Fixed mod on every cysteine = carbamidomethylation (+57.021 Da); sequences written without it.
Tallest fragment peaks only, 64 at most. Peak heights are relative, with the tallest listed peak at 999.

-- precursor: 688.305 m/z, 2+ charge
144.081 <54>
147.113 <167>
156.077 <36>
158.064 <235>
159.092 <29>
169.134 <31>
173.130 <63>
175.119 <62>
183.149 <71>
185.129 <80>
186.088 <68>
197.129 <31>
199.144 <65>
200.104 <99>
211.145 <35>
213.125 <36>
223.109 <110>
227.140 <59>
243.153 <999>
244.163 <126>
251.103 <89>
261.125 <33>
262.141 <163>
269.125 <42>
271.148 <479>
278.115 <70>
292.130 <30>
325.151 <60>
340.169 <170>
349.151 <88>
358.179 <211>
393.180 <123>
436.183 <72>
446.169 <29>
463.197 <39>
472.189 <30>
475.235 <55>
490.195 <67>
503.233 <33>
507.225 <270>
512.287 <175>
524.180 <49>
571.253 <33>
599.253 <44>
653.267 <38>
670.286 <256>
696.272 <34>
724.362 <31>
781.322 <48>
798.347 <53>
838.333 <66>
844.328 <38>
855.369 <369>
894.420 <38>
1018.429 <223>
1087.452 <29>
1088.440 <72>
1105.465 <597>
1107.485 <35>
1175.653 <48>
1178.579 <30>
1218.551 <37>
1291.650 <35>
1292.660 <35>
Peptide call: (+26.02)-MLSYGQYNMDK 0.80
Fragment annotation:
y1 147.11
b1 158.06
int(GQ) 186.09
int(SY-CO) 223.11
a2 243.15
int(SY) 251.10
y2 262.14
b2 271.15
int(YN) 278.12
int(QY) 292.13
b3-H2O 340.17
int(YGQ) 349.15
b3 358.18
y3 393.18
int(SYGQ) 436.18
int(GQYN) 463.20
y4-NH3 490.20
b4-H2O 503.23
y4 507.23
int(YNMD) 524.18
y5-NH3 653.27
y5 670.29
y6-NH3 781.32
y6 798.35
y7-NH3 838.33
y7 855.37
y8 1018.43
y9-H2O 1087.45
y9-NH3 1088.44
y9 1105.47
y10 1218.55

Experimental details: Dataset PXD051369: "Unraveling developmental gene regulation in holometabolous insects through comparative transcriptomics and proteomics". The sample originates from Bombyx mori. Experimental condition: material: whole animal; time: pupa, day 3 post-pupation; stage: pupa. The sample was digested using trypsin. The instrument was Orbitrap Exploris 480, and the fragmentation method was HCD.